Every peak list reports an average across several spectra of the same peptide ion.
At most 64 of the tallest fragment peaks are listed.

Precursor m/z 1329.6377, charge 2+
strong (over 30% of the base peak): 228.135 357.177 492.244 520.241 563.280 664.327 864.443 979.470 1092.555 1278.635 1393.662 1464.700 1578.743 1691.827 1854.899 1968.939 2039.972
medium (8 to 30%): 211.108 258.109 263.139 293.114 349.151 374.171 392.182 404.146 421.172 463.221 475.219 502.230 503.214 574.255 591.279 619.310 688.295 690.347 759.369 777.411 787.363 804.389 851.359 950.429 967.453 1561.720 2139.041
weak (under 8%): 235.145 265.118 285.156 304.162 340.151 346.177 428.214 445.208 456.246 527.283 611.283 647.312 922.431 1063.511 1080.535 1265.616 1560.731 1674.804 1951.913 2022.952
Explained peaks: {"304.162": "y_2 +ER", "492.244": "y_4 +TS", "563.280": "y_5 +A", "664.327": "y_6 +T", "777.411": "y_7 +L", "864.443": "y_8 +S", "979.470": "y_9 +D", "1092.555": "y_10 +I", "1278.635": "y_11 +W", "1393.662": "y_12 +D", "1464.700": "y_13 +A", "1578.743": "y_14 +N", "1691.827": "y_15 +I", "1854.899": "y_16 +Y", "1968.939": "y_17 +N", "2039.972": "y_18 +A", "2139.041": "y_19 +V", "228.135": "b_2 +VQ", "357.177": "b_3 +E", "520.241": "b_4 +Y", "619.310": "b_5 +V", "690.347": "b_6 +A", "804.389": "b_7 +N", "967.453": "b_8 +Y", "1080.535": "b_9 +I", "1265.616": "b_11 +NA", "374.171": "y_3-NH3", "475.219": "y_4-NH3", "1560.731": "y_14-H2O", "1561.720": "y_14-NH3", "1674.804": "y_15-NH3", "1951.913": "y_17-NH3", "2022.952": "y_18-NH3", "211.108": "b_2-NH3", "340.151": "b_3-NH3", "502.230": "b_4-H2O", "503.214": "b_4-NH3", "787.363": "b_7-NH3", "950.429": "b_8-NH3", "1063.511": "b_9-NH3", "235.145": "int. YV-CO", "258.109": "int. QE", "263.139": "int. YV", "265.118": "int. EY-CO", "285.156": "int. VAN", "293.114": "int. EY", "349.151": "int. ANY", "392.182": "int. EYV", "421.172": "int. QEY", "463.221": "int. EYVA"}
Leading candidate: VQEYVANYINADWIDSLTATSER (confidence 99%)
Modified residues: none; Molecular formula: C117H176N30O41; Calculated monoisotopic mass: 2657.2609 Da; Explained intensity: 92%

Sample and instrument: This one is from Escherichia coli. Ions fragmented via HCD.